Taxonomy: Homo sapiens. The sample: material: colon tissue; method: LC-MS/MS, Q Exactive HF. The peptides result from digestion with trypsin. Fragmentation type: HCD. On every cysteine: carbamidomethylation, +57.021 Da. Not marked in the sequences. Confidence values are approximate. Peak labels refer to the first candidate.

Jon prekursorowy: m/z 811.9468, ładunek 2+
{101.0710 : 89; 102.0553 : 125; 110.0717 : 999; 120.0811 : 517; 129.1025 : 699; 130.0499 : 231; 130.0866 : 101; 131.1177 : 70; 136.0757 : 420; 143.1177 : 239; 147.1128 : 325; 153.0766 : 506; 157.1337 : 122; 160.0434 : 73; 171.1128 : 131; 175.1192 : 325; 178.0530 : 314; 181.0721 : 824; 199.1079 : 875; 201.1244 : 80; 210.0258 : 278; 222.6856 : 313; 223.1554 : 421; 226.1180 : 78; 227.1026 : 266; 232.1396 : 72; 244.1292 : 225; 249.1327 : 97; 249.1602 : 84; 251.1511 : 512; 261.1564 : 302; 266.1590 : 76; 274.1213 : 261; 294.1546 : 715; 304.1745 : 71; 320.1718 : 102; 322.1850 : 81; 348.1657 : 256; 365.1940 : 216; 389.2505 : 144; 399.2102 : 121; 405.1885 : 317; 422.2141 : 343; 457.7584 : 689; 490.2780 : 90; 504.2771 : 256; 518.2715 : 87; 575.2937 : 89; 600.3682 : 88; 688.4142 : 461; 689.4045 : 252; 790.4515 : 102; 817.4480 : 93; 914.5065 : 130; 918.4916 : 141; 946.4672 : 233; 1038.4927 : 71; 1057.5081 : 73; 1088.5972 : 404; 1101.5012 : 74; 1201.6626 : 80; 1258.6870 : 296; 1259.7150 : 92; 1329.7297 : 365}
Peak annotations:
| m/z | ion |
|---|---|
| 147.1128 | y1 |
| 261.1564 | y2 |
| 389.2505 | y3 |
| 504.2771 | y4 |
| 817.4480 | y7 |
| 918.4916 | y8 |
| 1088.5972 | y10 |
| 1201.6626 | y11 |
| 1258.6870 | y12 |
| 1329.7297 | y13 |
| 181.0721 | b1 |
| 294.1546 | b2 |
| 365.1940 | b3 |
| 422.2141 | b4 |
| 129.1025 | y1-H2O |
| 130.0866 | y1-NH3 |
| 244.1292 | y2-NH3 |
| 153.0766 | a1 |
| 266.1590 | a2 |
| 102.0553 | imm E |
| 110.0717 | imm H |
Matches:
1) [+43.0058]-HLAGLGLTEAIDKNK [almost certain, 99%]
Precursor error: +0.2 ppm; Protein match: Serpin H1 (SERPINH1, P50454); Position in protein: 320-334; Measured neutral mass: 1621.879 Da; Residues whose order the peaks leave open: G6-L7, E9-I11